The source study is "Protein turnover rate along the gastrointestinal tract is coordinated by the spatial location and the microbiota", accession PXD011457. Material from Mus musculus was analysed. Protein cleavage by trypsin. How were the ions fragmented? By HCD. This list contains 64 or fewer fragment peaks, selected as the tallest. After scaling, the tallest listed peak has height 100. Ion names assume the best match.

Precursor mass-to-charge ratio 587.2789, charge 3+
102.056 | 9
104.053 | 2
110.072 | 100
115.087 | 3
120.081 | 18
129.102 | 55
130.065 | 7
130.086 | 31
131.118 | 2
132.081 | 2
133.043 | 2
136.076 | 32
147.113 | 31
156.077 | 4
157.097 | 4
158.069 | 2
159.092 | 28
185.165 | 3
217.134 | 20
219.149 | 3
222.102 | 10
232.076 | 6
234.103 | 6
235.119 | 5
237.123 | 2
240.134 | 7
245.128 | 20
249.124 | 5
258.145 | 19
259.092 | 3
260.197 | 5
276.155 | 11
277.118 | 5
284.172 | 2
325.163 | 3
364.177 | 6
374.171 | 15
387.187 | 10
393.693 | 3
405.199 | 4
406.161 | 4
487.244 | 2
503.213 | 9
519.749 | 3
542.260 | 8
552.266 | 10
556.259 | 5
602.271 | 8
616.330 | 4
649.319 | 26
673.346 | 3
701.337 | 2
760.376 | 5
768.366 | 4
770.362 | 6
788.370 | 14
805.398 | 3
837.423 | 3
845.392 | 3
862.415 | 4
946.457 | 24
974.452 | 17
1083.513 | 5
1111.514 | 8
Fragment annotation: 147.113 [y1 +K], 276.155 [y2 +E], 405.199 [y3 +E], 552.266 [y4 +F], 649.319 [y5 +P], 325.163 [y5^2], 393.693 [y6^2 +H], 232.076 [b2 +AC[+57.0215]], 487.244 [b4 +VR], 602.271 [b5 +D], 701.337 [b6 +V], 788.370 [b7 +S], 974.452 [b8 +W], 1111.514 [b9 +H], 556.259 [b9^2], 129.102 [y1-H2O], 130.086 [y1-NH3], 258.145 [y2-H2O], 387.187 [y3-H2O], 768.366 [y6-H2O], 235.119 [b4-H2O^2], 770.362 [b7-H2O], 673.346 [a6], 760.376 [a7], 946.457 [a8], 1083.513 [a9], 217.134 [internal PF-CO], 245.128 [internal PF], 249.124 [internal FE-CO], 259.092 [internal EE], 277.118 [internal FE], 374.171 [internal PFE], 406.161 [internal FEE], 503.213 [internal PFEE], 102.056 [E immonium], 110.072 [H immonium], 120.081 [F immonium], 133.043 [C(cam) immonium], 159.092 [W immonium]
Likeliest peptide: AC[+57.0215]VRDVSWHPFEEK (prob. 99%)
PTMs: carbamidomethylation on C2
Molecular formula: C78H114N22O23S
Theoretical neutral mass: 1758.8148 Da
Precursor error: +0.0 ppm
Matched intensity: 81%
Bond coverage: 11 of 13
Neutral mass: 1758.815 Da